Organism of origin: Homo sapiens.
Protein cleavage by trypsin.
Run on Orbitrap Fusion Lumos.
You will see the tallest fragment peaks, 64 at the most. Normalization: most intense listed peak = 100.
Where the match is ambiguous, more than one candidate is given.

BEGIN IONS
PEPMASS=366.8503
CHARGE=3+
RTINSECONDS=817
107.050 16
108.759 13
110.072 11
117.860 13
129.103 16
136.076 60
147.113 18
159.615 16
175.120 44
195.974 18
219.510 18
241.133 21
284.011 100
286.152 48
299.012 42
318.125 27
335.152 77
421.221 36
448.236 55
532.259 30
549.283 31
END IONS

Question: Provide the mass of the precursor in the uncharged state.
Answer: Multiplying (m/z − 1.00728) by 3 gives a neutral mass of 1097.529 Da.

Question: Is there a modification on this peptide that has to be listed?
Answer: Yes, report carbamidomethylation on C7.

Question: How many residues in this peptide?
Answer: Length: 8 residues.

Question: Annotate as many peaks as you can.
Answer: 175.120 y1 +R | 335.152 y2 +C[Carbamidomethyl] | 448.236 y3 +I | 549.283 y4 +T | 286.152 b2 +RE | 318.125 y2-NH3 | 532.259 b4-H2O | 421.221 a3 | 136.076 imm(Y)

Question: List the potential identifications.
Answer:
1) REYTTIC[Carbamidomethyl]R | confident, 99%

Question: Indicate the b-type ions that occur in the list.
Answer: b2.

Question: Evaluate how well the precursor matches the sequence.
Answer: A theoretical m/z of 366.8502 puts the error at +0.3 ppm.